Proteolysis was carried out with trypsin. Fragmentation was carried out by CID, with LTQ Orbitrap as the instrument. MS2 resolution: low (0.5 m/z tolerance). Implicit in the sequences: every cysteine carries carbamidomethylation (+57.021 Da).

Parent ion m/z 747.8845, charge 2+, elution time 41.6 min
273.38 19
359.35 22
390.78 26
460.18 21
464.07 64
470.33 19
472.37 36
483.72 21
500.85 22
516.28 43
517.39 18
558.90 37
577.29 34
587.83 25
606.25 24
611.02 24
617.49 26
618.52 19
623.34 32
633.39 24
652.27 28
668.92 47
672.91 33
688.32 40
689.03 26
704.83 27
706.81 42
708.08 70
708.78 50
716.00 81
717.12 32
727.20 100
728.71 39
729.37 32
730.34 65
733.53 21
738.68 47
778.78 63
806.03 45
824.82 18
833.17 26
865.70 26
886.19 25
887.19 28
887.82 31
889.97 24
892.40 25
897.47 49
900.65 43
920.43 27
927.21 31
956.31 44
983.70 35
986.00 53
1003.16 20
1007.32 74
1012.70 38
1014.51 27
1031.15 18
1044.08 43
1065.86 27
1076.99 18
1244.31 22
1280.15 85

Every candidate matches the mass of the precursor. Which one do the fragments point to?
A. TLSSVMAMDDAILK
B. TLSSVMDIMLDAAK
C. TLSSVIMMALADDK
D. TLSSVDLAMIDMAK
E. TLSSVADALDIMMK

D - TLSSVDLAMIDMAK.

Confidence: high
Fragment matches:
| m/z | ion |
|---|---|
| 460.18 | a5 |
| 464.07 | y4 |
| 577.29 | y5 |
| 708.08 | y6 |
| 716.00 | b7 |
| 717.12 | b7 13C |
| 738.68 | prec-18^2 |
| 892.40 | y8 |
| 1007.32 | y9 |
| 1031.15 | b10 |
| 1280.15 | y12 |